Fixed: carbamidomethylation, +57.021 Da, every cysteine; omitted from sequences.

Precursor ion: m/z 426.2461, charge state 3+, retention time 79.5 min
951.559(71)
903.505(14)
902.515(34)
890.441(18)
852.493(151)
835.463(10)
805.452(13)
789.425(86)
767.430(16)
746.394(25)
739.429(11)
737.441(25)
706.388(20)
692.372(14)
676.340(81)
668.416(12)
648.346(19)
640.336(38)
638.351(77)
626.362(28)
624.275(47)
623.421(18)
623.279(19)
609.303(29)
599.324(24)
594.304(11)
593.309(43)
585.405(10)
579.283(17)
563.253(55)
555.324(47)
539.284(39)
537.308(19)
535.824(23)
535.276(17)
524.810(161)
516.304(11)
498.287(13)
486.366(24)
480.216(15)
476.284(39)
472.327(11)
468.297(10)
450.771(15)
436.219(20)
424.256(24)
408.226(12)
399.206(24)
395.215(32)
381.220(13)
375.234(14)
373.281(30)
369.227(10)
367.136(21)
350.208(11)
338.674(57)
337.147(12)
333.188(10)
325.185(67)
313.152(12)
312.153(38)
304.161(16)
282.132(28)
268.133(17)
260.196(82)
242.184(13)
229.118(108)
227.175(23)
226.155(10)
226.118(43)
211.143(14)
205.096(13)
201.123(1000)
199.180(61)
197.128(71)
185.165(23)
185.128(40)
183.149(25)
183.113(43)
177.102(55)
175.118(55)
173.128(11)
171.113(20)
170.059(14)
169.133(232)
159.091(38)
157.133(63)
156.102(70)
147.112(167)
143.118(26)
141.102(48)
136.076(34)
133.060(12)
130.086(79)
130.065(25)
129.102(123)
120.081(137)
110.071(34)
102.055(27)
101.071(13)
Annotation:
mz,ion
147.112,y1
260.196,y2
373.281,y3
486.366,y4
623.421,y5
852.493,y7
951.559,y8
476.284,y8++
524.810,y9++
350.208,y9+++
229.118,b2
129.102,y1-H2O
130.086,y1-NH3
242.184,y2-H2O
835.463,y7-NH3
201.123,a2
169.133,int. PV-CO
183.149,int. IP-CO
197.128,int. PV
199.180,int. LI-CO
211.143,int. IP
227.175,int. LI
312.153,int. PVD
367.136,int. DNH
480.216,int. DNHL
563.253,int. PVDNH
676.340,int. PVDNHL
110.071,immonium H
ID: DIPVDNHLIIK (prob. 0.99)
Calculated mass: 1275.7187 Da | Error: -1.7 ppm

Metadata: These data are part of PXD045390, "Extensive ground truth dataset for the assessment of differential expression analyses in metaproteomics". The proteins underwent trypsin digestion. Which instrument and fragmentation? Orbitrap Exploris 480 and HCD.